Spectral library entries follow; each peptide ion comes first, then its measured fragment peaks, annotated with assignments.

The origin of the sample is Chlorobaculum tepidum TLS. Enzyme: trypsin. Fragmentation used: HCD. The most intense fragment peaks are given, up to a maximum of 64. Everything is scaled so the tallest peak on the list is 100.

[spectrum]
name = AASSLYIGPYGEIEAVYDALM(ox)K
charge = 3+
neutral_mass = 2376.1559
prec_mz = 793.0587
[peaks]
    185.09 : 20
    187.07 : 22
    201.09 : 17
    201.12 : 58
    211.14 : 22
    212.10 : 16 <b3-H2O>
    213.09 : 18
    215.14 : 23
    229.12 : 32
    230.15 : 23 <y2-CH4SO>
    233.13 : 39
    235.14 : 23
    243.13 : 34
    249.16 : 23
    251.10 : 20
    261.12 : 27
    270.15 : 17
    279.10 : 21
    290.15 : 17
    294.15 : 51 <y2>
    299.14 : 19 <b4-H2O>
    300.16 : 16 <int. GEI>
    312.16 : 25
    316.15 : 16
    318.15 : 25 <int. GPY>
    341.18 : 17
    350.13 : 39 <int. YGE>
    375.17 : 17 <int. GPYG>
    402.23 : 26 <a5>
    407.23 : 24 <y3>
    412.22 : 24 <b5-H2O>
    414.27 : 27 <y4-CH4SO>
    417.21 : 22
    430.23 : 29 <b5>
    433.21 : 18
    447.19 : 40 <int. PYGE>
    476.22 : 19
    478.27 : 31 <y4>
    486.20 : 17
    504.21 : 34
    529.30 : 38 <y5-CH4SO>
    575.28 : 19 <b6-H2O>
    593.30 : 70 <b6>
    617.29 : 39
    692.36 : 49 <y6-CH4SO>
    706.38 : 29 <b7>
    746.33 : 25
    756.36 : 100 <y6>
    791.43 : 34 <y7-CH4SO>
    855.43 : 36 <y7>
    862.47 : 42 <y8-CH4SO>
    875.42 : 16
    907.50 : 32
    926.46 : 63 <y8>
    991.51 : 40 <y9-CH4SO>
    1002.49 : 19
    1037.49 : 16 <y9-H2O>
    1055.51 : 59 <y9>
    1104.58 : 20
    1168.60 : 17 <y10>
    1209.58 : 19 <b12>
    1290.66 : 19 <y12-CH4SO>
    1322.65 : 16 <b13>
    1323.64 : 21
Chance of being right: 99%

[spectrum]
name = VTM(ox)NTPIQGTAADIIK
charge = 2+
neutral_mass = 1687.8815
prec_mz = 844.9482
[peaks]
    183.11 : 18 <b2-H2O>
    183.15 : 19
    192.50 : 8
    198.09 : 13
    199.07 : 8
    199.11 : 11
    201.12 : 9 <b2>
    213.16 : 8
    214.05 : 9
    217.06 : 12
    217.08 : 9
    219.12 : 100
    227.10 : 12
    247.11 : 50
    249.09 : 18
    259.09 : 8
    260.20 : 12 <y2>
    262.09 : 21
    268.16 : 15
    294.18 : 13
    335.14 : 10
    338.18 : 18
    339.20 : 18
    357.33 : 8
    359.16 : 8
    360.19 : 36
    363.13 : 20
    464.18 : 10
    488.31 : 16 <y4>
    501.36 : 8
    519.63 : 8
    528.22 : 14
    545.24 : 10 <b5-H2O>
    558.31 : 10
    559.34 : 10 <y5>
    563.25 : 12 <b5>
    614.34 : 12
    631.36 : 34
    639.34 : 10
    695.36 : 43
    705.79 : 9
    754.37 : 23
    788.45 : 28 <y8>
    794.41 : 17
    886.35 : 10
    891.42 : 9
    898.40 : 9
    908.47 : 12
    916.51 : 20 <y9>
    972.46 : 10
    1037.51 : 25
    1058.54 : 14
    1101.49 : 11
    1126.65 : 71 <y11>
    1152.53 : 30
    1183.85 : 10
    1214.64 : 9
    1216.53 : 12
    1235.68 : 10
    1249.56 : 12
    1266.57 : 67
    1330.57 : 23
    1362.63 : 9
    1379.66 : 46
Chance of being right: 99%